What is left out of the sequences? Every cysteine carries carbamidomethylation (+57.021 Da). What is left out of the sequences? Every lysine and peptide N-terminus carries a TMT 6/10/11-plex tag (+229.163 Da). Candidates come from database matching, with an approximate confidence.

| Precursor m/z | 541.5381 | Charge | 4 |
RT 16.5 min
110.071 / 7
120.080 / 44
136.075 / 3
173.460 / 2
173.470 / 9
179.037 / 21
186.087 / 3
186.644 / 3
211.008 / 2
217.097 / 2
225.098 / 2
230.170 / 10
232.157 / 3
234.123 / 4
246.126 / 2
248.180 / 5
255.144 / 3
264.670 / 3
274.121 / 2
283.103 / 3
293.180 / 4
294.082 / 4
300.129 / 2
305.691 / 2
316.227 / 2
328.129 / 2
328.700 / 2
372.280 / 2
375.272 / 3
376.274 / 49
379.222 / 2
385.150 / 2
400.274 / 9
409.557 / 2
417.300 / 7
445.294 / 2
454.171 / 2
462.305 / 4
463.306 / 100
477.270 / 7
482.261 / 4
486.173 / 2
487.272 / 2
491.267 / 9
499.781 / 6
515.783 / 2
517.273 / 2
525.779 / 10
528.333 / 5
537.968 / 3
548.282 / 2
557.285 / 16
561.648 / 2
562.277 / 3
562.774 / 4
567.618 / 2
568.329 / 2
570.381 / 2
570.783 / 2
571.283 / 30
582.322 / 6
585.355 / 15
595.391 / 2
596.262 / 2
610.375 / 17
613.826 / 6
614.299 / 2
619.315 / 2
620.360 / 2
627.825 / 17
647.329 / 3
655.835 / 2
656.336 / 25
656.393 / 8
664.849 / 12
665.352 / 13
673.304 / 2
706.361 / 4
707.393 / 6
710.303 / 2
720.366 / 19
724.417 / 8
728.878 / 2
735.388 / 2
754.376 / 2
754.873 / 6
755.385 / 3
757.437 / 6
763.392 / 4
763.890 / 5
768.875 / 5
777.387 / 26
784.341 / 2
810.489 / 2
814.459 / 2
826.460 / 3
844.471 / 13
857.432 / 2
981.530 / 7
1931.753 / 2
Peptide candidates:
- GIQGATSHCLGQNFSK: 99%
Mods: only the fixed ones
Precursor mass error: -3.5 ppm
Explained intensity: 67%
Taxon: Chaetomium thermophilum
Observed mass: 2162.123 Da
Residues the ladder does not order: G1-I2
Peak labels: 110.071 (immonium H) | 120.080 (immonium F) | 186.087 (int(QG)) | 225.098 (int(SH)) | 230.170 (cleaved tag) | 232.157 (y2(2+)) | 246.126 (int(CL-CO)) | 274.121 (int(CL)) | 300.129 (int(GQN)) | 305.691 (y3(2+)) | 372.280 (a2) | 376.274 (y1) | 400.274 (b2) | 445.294 (y2-H2O) | 463.306 (y2) | 482.261 (b8-H2O(2+)) | 486.173 (int(TSHC)) | 491.267 (b8(2+)) | 528.333 (b3) | 562.277 (b9-H2O(2+)) | 562.774 (b9-NH3(2+)) | 568.329 (b4-NH3) | 571.283 (b9(2+)) | 585.355 (b4) | 610.375 (y3) | 619.315 (b10-NH3(2+)) | 627.825 (b10(2+)) | 647.329 (b11-H2O(2+)) | 656.336 (b11(2+)) | 656.393 (b5) | 707.393 (y4-NH3) | 720.366 (b12(2+)) | 724.417 (y4) | 754.376 (y11(2+)) | 757.437 (b6) | 768.875 (b13-NH3(2+)) | 777.387 (b13(2+)) | 826.460 (b7-H2O) | 844.471 (b7) | 981.530 (b8)

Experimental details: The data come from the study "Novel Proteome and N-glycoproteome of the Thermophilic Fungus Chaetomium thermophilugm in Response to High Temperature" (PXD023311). Species of origin: Thermochaetoides thermophila. The sample: strain: CGMCC 3.17990; material: mycelium; medium: CCM medium; time: 3 days growth; temperature: 30, 50 and 55 °C mixed in one TMT set; fraction: 1. Digestion: trypsin. Instrument: Q Exactive Plus (fragmentation by HCD).